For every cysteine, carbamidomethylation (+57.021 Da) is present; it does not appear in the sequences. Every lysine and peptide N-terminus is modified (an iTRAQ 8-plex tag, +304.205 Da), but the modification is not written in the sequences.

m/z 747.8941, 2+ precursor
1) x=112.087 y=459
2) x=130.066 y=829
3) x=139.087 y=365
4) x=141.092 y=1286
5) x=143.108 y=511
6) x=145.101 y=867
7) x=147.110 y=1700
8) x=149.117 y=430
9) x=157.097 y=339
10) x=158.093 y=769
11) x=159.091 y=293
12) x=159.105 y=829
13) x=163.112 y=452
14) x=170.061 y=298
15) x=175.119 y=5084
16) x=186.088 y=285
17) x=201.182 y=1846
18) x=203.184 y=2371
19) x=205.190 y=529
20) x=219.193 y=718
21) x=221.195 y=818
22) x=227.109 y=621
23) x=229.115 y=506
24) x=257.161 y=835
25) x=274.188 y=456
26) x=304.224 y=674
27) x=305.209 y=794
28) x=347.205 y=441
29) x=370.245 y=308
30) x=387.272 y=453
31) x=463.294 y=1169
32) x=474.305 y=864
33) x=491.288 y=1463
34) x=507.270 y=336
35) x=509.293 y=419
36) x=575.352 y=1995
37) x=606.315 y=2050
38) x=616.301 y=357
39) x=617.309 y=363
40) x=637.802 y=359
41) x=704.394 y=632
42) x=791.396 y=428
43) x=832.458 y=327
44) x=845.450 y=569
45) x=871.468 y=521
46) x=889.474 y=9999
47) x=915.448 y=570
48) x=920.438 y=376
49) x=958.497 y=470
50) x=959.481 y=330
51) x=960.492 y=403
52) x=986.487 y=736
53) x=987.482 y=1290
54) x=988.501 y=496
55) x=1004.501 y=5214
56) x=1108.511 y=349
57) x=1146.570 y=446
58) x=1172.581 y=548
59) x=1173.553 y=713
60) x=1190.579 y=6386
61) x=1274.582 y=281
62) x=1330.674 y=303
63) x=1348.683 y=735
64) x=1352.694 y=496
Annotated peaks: y1 +R 175.119, y2 +V 274.188, y3 +L 387.272, y4 +S 474.305, y5 +T 575.352, y6 +E 704.394, y7 +Q 832.458, y8 +G 889.474, y9 +N(deam) 1004.501, b1 +W 491.288, b2 +N(deam) 606.315, b4 +GQ 791.396, b5 +E 920.438, b7 +TS 1108.511, y1-NH3 158.093, y2-NH3 257.161, y3-NH3 370.245, y8-H2O 871.468, y9-H2O 986.487, y9-NH3 987.482, a1 463.294, internal GQ 186.088, immonium R-NH3 112.087, immonium W 159.091
Call: WN(deam)GQETSLVR [confident, 99%]
Modifications: deamidation on N2
Elemental formula: C58[13C]7H103N18[15N]O21
Calculated mass: 1493.7781 Da
Error: -3.0 ppm
Backbone bonds with an ion: 9 of 9
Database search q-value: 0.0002
Protein match: Fatty acid binding protein 3 (H-FABP, Q6S4N9)
Location: 98-107
Species: Capra hircus

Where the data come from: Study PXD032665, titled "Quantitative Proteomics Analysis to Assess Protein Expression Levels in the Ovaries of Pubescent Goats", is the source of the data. In terms of species, the sample is from Capra hircus. Recorded for this sample: strain: Anhui white goat; material: ovary; itraq mix: prepubertal and pubertal ovaries. The digest was prepared with trypsin. MS/MS acquired on Q Exactive HF.